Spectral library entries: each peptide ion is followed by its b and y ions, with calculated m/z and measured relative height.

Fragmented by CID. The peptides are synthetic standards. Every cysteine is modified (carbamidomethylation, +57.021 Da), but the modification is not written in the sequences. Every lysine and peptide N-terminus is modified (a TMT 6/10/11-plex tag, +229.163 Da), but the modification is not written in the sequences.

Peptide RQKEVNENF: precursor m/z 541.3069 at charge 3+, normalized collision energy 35
- (728.917,1000) = b8++
- (671.896,412) = b7++
- (607.375,235) = b6++
- (550.353,118) = b5++
- (523.215,823) = y4
- (514.330,118) = b2
- (500.819,412) = b4++
- (436.298,118) = b3++
- (386.271,59) = b1
- (280.129,118) = y2
- (166.086,59) = y1

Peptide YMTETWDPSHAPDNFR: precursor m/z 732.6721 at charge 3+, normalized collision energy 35
- (1341.597,30) = y11
- (1340.603,60) = b9
- (1156.518,990) = b7
- (1155.518,90) = y10
- (1041.491,200) = b6
- (1040.491,230) = y9
- (1011.449,70) = b15++
- (943.438,100) = y8
- (937.914,50) = b14++
- (902.391,40) = y15++
- (880.893,270) = b13++
- (856.406,260) = y7
- (855.412,210) = b5
- (836.871,20) = y14++
- (823.380,20) = b12++
- (786.347,20) = y13++
- (774.853,380) = b11++
- (754.364,210) = b4
- (739.335,160) = b10++
- (721.826,210) = y12++
- (719.347,550) = y6
- (671.302,50) = y11++
- (648.310,1000) = y5
- (625.322,30) = b3
- (578.263,120) = y10++
- (551.257,20) = y4
- (524.274,50) = b2
- (520.749,780) = y9++
- (472.223,80) = y8++
- (436.230,280) = y3
- (393.234,100) = b1
- (324.659,80) = y5++
- (322.187,80) = y2

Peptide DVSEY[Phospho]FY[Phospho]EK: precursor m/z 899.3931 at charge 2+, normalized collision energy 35
- (1453.589,430) = y8
- (1422.510,320) = b8
- (1354.521,780) = y7
- (1293.468,110) = b7
- (1267.489,20) = y6
- (1138.446,410) = y5
- (1050.438,170) = b6
- (903.370,50) = b5
- (748.348,200) = y3
- (727.298,20) = y8++
- (677.764,60) = y7++
- (660.340,590) = b4
- (531.298,210) = b3
- (505.318,190) = y2
- (444.266,1000) = b2
- (376.276,550) = y1
- (345.197,990) = b1

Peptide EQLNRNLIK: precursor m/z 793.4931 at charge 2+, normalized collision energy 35
- (1227.773,100) = y8
- (1210.711,540) = b8
- (1099.715,60) = y7
- (1097.626,120) = b7
- (986.631,70) = y6
- (984.542,60) = b6
- (872.588,50) = y5
- (870.500,70) = b5
- (716.487,320) = y4
- (714.398,300) = b4
- (614.390,1000) = y8++
- (605.859,310) = b8++
- (602.444,90) = y3
- (600.355,80) = b3
- (550.361,20) = y7++
- (549.317,100) = b7++
- (492.775,30) = b6++
- (489.360,130) = y2
- (487.271,90) = b2
- (435.753,10) = b5++
- (376.276,410) = y1
- (359.213,100) = b1